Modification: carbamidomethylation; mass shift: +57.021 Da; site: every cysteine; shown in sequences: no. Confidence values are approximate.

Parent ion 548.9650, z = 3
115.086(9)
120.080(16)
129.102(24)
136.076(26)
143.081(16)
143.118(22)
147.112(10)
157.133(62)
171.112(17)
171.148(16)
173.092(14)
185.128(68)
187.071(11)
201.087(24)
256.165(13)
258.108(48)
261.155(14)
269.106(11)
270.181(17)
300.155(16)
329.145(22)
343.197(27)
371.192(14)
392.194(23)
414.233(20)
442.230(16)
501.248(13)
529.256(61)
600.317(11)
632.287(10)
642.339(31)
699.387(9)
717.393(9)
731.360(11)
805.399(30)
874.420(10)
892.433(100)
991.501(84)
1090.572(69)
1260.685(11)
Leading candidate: IAAEGIVVSYIHMGGK
Reliability: 99%
Formula: C74H121N19O21S | Calculated monoisotopic mass: 1643.8705 Da | Error: +1.6 ppm | Share of listed intensity explained: 90% | From protein: Elongation factor Ts (tsf, E6MFE2) | Protein positions: 55-70 | Precursor neutral mass: 1643.873 Da | Order not shown by the fragments: I1-A2
Explained peaks: {"internal AA-CO": 115.086, "y1-H2O": 129.102, "immonium Y": 136.076, "internal AA": 143.081, "internal GI-CO": 143.118, "y1": 147.112, "a2": 157.133, "internal GI": 171.112, "internal AE-CO": 173.092, "b2": 185.128, "internal EG": 187.071, "internal AE": 201.087, "b3": 256.165, "internal AEG": 258.108, "y3": 261.155, "internal HM": 269.106, "internal GIV": 270.181, "internal EGI": 300.155, "internal AAEG": 329.145, "internal AEGI": 371.192, "y4": 392.194, "a5": 414.233, "b5": 442.230, "internal SYIH": 501.248, "y5": 529.256, "y6": 642.339, "y7": 805.399, "y8-H2O": 874.420, "y8": 892.433, "y9": 991.501, "y10": 1090.572, "y12": 1260.685}

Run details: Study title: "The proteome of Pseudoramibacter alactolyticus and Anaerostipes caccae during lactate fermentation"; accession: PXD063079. The study's record names Anaerostipes caccae and Pseudoramibacter alactolyticus. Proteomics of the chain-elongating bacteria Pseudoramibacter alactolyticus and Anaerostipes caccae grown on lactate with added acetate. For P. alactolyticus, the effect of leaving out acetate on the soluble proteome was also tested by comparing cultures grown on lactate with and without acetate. Recorded for this sample: material: cells; time: mid-exponential phase. Proteolysis: trypsin. Instrument = Q Exactive; fragmentation = HCD.